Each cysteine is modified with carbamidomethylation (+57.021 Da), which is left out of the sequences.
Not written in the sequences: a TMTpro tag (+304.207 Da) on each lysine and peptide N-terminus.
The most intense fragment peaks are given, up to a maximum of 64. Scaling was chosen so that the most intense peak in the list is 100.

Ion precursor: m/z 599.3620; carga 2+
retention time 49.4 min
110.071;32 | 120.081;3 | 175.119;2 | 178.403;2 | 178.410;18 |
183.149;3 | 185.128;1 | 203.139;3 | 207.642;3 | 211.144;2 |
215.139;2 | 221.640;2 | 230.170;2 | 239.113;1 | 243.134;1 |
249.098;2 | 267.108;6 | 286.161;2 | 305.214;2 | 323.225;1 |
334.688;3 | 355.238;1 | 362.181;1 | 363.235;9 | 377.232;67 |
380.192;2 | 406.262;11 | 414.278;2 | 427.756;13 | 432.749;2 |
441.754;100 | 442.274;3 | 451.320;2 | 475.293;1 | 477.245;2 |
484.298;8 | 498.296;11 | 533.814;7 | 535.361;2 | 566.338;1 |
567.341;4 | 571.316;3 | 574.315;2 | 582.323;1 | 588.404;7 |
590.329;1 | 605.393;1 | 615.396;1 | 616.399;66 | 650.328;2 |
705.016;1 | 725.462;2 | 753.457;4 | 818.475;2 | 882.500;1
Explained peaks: b5²⁺ (441.754), b4²⁺ (377.232), b3 (616.399), immonium H (110.071), b6²⁺ (498.296), b1 (406.262), a3 (588.404), b7²⁺ (533.814), HE internal (267.108), b4 (753.457), PL-CO internal (183.149), y2 (203.139), EI-CO internal (215.139), tag ion (305.214), a4 (725.462), LHE internal (380.192), b5-H2O²⁺ (432.749), HE-H2O internal (249.098), PLHE internal (477.245), PL internal (211.144), HE-CO internal (239.113), EI internal (243.134), b5 (882.500), LHE-H2O internal (362.181), y2-H2O (185.128), y5 (582.323), PLHEI internal (590.329)
Putative peptide: TPLHEIAL
Probability: 0.95
Modified residues: only the fixed ones
Precursor error: +0.4 ppm
Explained intensity: 78%
Source protein: ATP-dependent RNA helicase A (DHX9, Q08211)
Protein positions: 796-803
Species: Homo sapiens
Cleavage: one end was not made by the enzyme
Residues the ladder does not order: P2-L3

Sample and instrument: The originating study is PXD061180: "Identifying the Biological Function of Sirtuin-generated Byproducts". In terms of species, the sample is from Homo sapiens. Enzymatic digestion was performed using trypsin. Note that the data were acquired on Orbitrap Fusion Lumos with HCD fragmentation.